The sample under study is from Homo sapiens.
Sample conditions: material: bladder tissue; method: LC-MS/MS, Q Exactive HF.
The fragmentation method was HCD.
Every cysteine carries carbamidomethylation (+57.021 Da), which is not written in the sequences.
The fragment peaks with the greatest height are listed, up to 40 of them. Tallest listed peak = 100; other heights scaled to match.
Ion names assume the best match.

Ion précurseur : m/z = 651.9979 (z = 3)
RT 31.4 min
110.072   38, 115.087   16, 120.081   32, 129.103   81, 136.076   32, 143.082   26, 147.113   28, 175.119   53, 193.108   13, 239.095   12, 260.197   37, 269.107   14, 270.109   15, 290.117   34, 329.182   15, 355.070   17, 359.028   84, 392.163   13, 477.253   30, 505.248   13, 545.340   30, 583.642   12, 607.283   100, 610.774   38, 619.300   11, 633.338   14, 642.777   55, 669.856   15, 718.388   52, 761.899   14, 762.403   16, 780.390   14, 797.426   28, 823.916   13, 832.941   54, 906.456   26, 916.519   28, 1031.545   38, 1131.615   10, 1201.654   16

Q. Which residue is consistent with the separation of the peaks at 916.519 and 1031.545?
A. Gap 115.026: aspartate (D), residue mass 115.027.

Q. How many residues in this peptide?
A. 19 residues in total.

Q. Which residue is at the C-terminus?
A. That is arginine (R).

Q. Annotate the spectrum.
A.
110.072 → imm H
115.087 → a2
143.082 → b2
175.119 → y1
290.117 → b3
545.340 → y4
669.856 → y12^2
718.388 → y13^2
761.899 → y14^2
762.403 → y14^2 iso1
797.426 → y15^2
832.941 → y16^2
906.456 → y17^2
916.519 → y8
1031.545 → y9
1201.654 → y11

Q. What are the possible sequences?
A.
#1 AAM[Oxidation]AASPHAVDGNTVELKR: very high

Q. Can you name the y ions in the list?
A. y1, y4, y8, y9, y11, y12, y13, y14, y15, y16 and y17.

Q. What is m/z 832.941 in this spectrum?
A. Peak at m/z 832.941, assigned y16^2: the last 16 residues (AASPHAVDGNTVELKR), charge 2+.

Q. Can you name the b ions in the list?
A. b2 and b3.

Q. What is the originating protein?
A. Heterogeneous nuclear ribonucleoprotein A0 (HNRNPA0, Q13151), residues 63 to 81.